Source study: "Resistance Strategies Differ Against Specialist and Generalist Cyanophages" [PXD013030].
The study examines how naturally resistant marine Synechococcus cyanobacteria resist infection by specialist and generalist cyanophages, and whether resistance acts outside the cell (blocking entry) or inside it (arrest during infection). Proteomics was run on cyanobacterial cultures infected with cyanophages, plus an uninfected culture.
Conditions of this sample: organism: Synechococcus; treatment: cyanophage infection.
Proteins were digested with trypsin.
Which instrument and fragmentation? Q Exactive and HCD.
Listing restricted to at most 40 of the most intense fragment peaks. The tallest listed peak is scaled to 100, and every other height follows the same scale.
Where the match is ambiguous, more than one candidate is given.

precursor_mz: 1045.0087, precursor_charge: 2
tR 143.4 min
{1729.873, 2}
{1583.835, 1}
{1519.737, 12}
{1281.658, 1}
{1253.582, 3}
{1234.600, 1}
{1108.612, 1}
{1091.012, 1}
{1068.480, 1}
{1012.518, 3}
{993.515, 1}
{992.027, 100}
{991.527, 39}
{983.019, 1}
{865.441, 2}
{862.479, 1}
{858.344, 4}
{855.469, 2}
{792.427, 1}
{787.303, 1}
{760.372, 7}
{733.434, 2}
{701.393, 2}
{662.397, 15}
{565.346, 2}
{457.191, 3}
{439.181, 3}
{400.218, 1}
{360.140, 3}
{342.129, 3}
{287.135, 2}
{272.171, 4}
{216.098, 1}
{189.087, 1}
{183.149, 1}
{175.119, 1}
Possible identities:
- [Acetyl]-TDTPLPSTDEQEAPPPVPR | confident, 99%
Modified residues: acetylation on the N-terminus
Elemental formula: C90H141N23O34
Monoisotopic mass: 2088.0011 Da
Mass error: +0.8 ppm
Explained intensity: 27%
Bonds covered: 10 of 18
Ions assigned: 662.397 [y6], 1519.737 [y14], 760.372 [y14++], 272.171 [y2], 439.181 [b4-H2O], 457.191 [b4], 360.140 [b3], 342.129 [b3-H2O], 865.441 [y16++], 733.434 [y7], 565.346 [y5], 1729.873 [y16], 175.119 [y1], 1234.600 [y11], 862.479 [y8]